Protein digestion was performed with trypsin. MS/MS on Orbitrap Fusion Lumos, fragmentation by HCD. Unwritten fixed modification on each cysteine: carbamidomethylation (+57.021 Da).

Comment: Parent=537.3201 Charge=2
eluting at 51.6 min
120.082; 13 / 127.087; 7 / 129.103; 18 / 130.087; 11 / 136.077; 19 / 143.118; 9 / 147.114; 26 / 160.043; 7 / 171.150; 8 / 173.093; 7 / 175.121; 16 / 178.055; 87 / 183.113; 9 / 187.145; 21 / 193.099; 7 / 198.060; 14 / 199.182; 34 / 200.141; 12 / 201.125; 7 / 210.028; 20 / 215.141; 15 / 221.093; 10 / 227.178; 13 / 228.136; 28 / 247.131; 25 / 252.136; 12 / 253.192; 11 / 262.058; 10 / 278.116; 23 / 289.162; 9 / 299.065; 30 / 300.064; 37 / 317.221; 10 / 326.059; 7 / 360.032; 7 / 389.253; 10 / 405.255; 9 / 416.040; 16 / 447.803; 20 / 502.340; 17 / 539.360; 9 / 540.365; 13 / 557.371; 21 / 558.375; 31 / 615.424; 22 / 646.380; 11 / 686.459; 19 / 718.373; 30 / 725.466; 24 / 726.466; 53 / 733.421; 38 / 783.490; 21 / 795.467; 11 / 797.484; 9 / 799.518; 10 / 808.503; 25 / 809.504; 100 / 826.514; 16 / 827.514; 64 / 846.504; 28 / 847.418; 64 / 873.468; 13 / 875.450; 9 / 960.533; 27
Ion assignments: y1 147.114, y6 646.380, y7 733.421, y8 846.504, y9 960.533, b2 228.136, y1-H2O 129.103, y1-NH3 130.087, a2 200.141
Call: INISGTEIVK - fairly high
Modified residues: none
Chemical formula: C47H84N12O16
Theoretical neutral mass: 1072.6128 Da
Error: +11.9 ppm
Precursor neutral mass: 1072.626 Da
Stretches of unproven order: G5-V9
Likely co-fragmented peptide: GSDQAIITLR (2+), giving y1 175.121, y3 389.253, y4 502.340, y5 615.424, y6 686.459